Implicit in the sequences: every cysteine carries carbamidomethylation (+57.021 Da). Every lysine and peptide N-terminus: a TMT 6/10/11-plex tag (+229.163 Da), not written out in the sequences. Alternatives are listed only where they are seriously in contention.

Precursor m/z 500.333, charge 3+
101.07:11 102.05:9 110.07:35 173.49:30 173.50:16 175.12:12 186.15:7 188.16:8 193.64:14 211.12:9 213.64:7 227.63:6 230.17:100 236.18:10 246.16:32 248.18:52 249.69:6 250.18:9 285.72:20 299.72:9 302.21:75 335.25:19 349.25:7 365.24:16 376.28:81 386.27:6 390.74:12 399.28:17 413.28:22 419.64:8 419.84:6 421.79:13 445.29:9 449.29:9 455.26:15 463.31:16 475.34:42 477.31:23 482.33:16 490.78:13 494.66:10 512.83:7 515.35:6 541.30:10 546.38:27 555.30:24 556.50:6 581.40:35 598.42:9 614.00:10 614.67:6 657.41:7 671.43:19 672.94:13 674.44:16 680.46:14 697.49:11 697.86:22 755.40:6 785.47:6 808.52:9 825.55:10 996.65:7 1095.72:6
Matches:
#1 RLVVQQAVK, 0.99
Modifications: only the fixed ones
Theoretical neutral mass: 1497.9761 Da
Share of listed intensity explained: 46%
Cleavages seen: 8 of 8
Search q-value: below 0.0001
Neutral mass: 1497.977 Da
Fragment matches: {"y(1)": 376.28, "y(2)": 475.34, "y(3)": 546.38, "y(4)": 674.44, "b(1)": 386.27, "b(1)++": 193.64, "b(2)++": 250.18, "b(3)": 598.42, "b(3)++": 299.72, "b(4)": 697.49, "b(4)++": 349.25, "b(5)": 825.55, "b(5)++": 413.28, "b(6)++": 477.31, "b(7)++": 512.83, "y(4)-NH3": 657.41, "y(5)-NH3": 785.47, "b(2)-NH3": 482.33, "b(3)-NH3": 581.40, "b(4)-NH3": 680.46, "b(5)-NH3": 808.52, "parent-NH3+++": 494.66, "internal VVQQ": 455.26, "Imm-Q": 101.07, "whole tag": 230.17}

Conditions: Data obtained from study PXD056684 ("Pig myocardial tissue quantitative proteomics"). The biological source of the sample is Sus scrofa domesticus. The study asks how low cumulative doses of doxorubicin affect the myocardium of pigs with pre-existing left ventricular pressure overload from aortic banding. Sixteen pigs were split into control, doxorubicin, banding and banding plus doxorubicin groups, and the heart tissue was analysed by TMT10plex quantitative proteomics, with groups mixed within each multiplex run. The digest was prepared with trypsin. The instrument in this experiment was Orbitrap Fusion; ions were fragmented by HCD.